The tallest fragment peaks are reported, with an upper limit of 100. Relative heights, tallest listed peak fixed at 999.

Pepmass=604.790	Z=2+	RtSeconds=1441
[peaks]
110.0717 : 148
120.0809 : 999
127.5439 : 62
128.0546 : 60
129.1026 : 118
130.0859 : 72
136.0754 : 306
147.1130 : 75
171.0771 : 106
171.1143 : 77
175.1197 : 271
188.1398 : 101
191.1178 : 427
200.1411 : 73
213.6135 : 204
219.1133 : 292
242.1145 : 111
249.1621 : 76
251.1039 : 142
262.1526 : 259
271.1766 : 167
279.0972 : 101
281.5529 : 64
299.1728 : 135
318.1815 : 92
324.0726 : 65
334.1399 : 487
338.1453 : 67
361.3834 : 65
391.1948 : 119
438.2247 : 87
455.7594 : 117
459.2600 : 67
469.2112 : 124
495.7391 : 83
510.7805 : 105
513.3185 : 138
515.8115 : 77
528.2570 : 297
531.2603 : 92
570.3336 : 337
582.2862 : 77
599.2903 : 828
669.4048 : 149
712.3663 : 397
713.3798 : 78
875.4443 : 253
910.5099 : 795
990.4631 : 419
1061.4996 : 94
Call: FADYLAHESR (very strong, 99%)
Mods: none
Monoisotopic mass: 1207.5622 Da
Cleavages seen: 9 of 9
Species: Homo sapiens
Stretches of unproven order: none
Fragment annotation: imm. H at 110.07, imm. F at 120.08, imm. Y at 136.08, y1 at 175.12, a2 at 191.12, b2 at 219.11, int(DY-CO) at 251.10, y2 at 262.15, int(DY) at 279.10, b3 at 334.14, int(AHE) at 338.15, y3 at 391.19, y7++ at 438.22, y8++ at 495.74, y4 at 528.26, y9++ at 531.26, y5 at 599.29, y6 at 712.37, y7 at 875.44, y8 at 990.46, y9 at 1061.50

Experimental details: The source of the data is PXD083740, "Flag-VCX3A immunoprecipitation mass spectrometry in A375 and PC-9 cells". The sample derives from Homo sapiens. The study identifies proteins associated with VCX3A in the nuclei of A375 melanoma and PC-9 lung adenocarcinoma cells. Cells carrying a doxycycline-inducible 3xFlag-VCX3A construct were grown with or without doxycycline, and the uninduced samples served as matched anti-Flag immunoprecipitation controls. The proteins had been digested by trypsin. Instrument: Q Exactive HF (fragmentation by HCD).